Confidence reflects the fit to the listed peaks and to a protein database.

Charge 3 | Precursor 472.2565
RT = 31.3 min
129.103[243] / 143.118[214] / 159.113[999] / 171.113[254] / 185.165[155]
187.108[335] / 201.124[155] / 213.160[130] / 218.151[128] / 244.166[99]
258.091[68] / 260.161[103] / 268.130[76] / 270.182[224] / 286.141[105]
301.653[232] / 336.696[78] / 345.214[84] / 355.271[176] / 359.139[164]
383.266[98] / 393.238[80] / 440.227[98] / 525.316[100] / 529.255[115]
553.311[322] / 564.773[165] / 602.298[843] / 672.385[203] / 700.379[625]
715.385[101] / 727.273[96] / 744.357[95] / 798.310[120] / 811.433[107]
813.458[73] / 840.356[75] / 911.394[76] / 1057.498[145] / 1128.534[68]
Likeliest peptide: GREPLFLPC(+57.02)TPK, very strong, 99%
PTMs: carbamidomethylation on C9; Chemical formula: C64H103N17O17S; Calculated monoisotopic mass: 1413.7439 Da; Matched intensity: 42%; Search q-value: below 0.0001; Precursor neutral mass: 1413.748 Da
Fragment ions:
129.103[243] y1-H2O+ / 143.118[214] ? / 159.113[999] ? / 171.113[254] ? / 185.165[155] ?
187.108[335] ? / 201.124[155] ? / 213.160[130] ? / 218.151[128] ? / 244.166[99] y2+
258.091[68] ? / 260.161[103] ? / 268.130[76] ? / 270.182[224] ? / 286.141[105] ?
301.653[232] y5++ / 336.696[78] ? / 345.214[84] y3+ / 355.271[176] ? / 359.139[164] internal PC(+57.02)T
383.266[98] ? / 393.238[80] ? / 440.227[98] b4+ / 525.316[100] a5+ / 529.255[115] ?
553.311[322] b5+ / 564.773[165] ? / 602.298[843] y5+ / 672.385[203] a6+ / 700.379[625] b6+
715.385[101] y6+ / 727.273[96] ? / 744.357[95] ? / 798.310[120] ? / 811.433[107] ?
813.458[73] b7+ / 840.356[75] ? / 911.394[76] ? / 1057.498[145] ? / 1128.534[68] ?

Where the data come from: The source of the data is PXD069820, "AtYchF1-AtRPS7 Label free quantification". The sample was obtained from Arabidopsis thaliana. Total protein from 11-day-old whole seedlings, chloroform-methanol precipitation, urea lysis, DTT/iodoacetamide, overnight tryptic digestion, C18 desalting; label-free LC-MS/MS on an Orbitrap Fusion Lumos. Experimental condition: material: whole seedlings; time: 11 days old. The protease here was trypsin. Fragmentation was carried out by HCD, with Orbitrap Fusion Lumos as the instrument.